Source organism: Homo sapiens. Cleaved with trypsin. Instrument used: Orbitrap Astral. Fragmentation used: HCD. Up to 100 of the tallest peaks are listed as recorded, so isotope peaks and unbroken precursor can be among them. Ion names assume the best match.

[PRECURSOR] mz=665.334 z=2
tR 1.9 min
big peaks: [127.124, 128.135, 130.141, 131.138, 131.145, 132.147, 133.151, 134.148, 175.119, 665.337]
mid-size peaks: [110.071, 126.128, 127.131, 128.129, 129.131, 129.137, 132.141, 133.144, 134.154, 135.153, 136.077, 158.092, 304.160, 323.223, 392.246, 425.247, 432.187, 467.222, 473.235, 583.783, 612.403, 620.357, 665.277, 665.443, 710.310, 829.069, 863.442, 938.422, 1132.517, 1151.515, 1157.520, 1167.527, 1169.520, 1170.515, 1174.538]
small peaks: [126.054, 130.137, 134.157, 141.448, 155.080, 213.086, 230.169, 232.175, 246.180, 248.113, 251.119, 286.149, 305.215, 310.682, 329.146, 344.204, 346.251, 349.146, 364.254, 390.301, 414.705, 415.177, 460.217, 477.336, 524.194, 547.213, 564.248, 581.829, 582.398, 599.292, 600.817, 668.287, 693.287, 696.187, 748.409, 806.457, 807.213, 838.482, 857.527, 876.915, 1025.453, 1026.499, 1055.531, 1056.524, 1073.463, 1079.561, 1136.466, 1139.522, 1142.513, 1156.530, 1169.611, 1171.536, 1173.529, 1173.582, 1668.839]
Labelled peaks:
mz,ion
128.14,tag reporter
132.15,tag reporter
665.34,prec^2+
131.14,tag reporter
131.15,tag reporter
133.15,tag reporter
134.15,tag reporter
175.12,y1
130.14,tag reporter
127.12,tag reporter
132.14,tag reporter
467.22,y3
129.14,tag reporter
127.13,tag reporter
126.13,tag reporter
128.13,tag reporter
620.36,b3
863.44,b5
710.31,y5
134.15,tag reporter
304.16,y2
135.15,tag reporter
136.08,imm. Y
133.14,tag reporter
129.13,tag reporter
158.09,y1-17
938.42,y7
392.25,b1
693.29,y5-17
286.15,y2-18
748.41,b4
134.16,tag reporter
130.14,tag reporter
305.22,cleaved tag
1026.50,b6
564.25,y4-18
477.34,a2
364.25,a1
Assignment: (+304.21)-SIDQDYER - near certain
Chemical formula: C50[13C]7H89N13[15N]2O21
Calculated mass: 1328.6533 Da
Organism: Homo sapiens
Neutral mass: 1328.653 Da
Residues the ladder does not order: I2-D3